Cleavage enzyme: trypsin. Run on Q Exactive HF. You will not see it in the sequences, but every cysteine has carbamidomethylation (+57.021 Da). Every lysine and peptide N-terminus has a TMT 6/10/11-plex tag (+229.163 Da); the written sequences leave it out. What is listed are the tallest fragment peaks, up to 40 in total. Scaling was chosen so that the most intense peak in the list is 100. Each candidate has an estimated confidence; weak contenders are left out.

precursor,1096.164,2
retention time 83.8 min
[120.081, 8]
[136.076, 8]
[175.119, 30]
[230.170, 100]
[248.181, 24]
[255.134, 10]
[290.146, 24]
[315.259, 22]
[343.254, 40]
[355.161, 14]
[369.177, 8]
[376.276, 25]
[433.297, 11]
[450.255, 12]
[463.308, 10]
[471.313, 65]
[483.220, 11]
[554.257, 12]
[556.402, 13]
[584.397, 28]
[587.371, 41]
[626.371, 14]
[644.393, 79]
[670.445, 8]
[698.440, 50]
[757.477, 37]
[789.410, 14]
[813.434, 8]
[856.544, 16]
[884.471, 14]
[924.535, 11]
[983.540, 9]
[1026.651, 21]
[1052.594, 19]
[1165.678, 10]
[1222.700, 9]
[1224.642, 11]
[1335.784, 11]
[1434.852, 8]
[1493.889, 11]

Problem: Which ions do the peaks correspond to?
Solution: 376.276 is y1, 433.297 is y2, 587.371 is y4, 644.393 is y5, 757.477 is y6, 856.544 is y7, 1026.651 is y9, 1493.889 is y13, 343.254 is b1, 471.313 is b2, 584.397 is b3, 698.440 is b4, 924.535 is b6, 1052.594 is b7, 1165.678 is b8, 1222.700 is b9, 1335.784 is b10, 1434.852 is b11, 315.259 is a1, 556.402 is a3, 670.445 is a4, 355.161 is internal-PEQ, 230.170 is intact tag

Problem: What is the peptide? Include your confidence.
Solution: {"IQINPEQIGLVIGPGGK": "99%"}